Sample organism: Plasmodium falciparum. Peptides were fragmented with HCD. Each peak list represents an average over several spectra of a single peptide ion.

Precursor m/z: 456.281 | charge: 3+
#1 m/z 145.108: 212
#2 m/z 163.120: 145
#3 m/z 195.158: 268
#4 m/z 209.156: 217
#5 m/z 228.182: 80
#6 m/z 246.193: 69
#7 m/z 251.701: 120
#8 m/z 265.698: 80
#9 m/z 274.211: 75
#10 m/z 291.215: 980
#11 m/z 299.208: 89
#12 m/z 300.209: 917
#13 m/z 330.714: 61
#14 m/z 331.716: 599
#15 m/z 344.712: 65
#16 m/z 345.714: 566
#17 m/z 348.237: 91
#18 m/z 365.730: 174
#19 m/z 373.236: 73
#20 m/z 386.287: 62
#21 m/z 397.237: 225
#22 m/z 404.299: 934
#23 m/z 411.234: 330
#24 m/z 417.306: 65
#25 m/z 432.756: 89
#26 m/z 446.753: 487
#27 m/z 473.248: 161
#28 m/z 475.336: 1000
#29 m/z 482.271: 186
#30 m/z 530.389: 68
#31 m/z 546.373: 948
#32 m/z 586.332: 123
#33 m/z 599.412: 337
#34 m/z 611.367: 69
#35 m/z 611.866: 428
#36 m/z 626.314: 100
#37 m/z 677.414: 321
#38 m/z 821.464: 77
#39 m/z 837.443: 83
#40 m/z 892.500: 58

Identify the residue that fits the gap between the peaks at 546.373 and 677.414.
Measured gap 131.041 versus residue mass 131.040: a match to methionine (M).

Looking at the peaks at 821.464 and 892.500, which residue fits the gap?
Measured gap 71.036 versus residue mass 71.037: a match to alanine (A).

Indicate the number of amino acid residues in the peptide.
Length: 8 residues.

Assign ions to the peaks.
[(291.215, "y1 +K(+144.10)"), (404.299, "y2 +L"), (475.336, "y3 +A"), (546.373, "y4 +A"), (677.414, "y5 +M"), (837.443, "y6 +C(+57.02)"), (417.306, "b1 +(+144.10)-K(+144.10)"), (209.156, "b1²⁺"), (530.389, "b2 +L"), (265.698, "b2²⁺"), (345.714, "b3²⁺ +C(+57.02)"), (821.464, "b4 +M"), (411.234, "b4²⁺"), (892.500, "b5 +A"), (446.753, "b5²⁺"), (482.271, "b6²⁺ +A"), (386.287, "y2-H2O"), (145.108, "whole tag")]

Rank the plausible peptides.
1) (+144.10)-K(+144.10)LC(+57.02)MAALK(+144.10), confident

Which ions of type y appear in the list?
y1, y2, y3, y4, y5 and y6.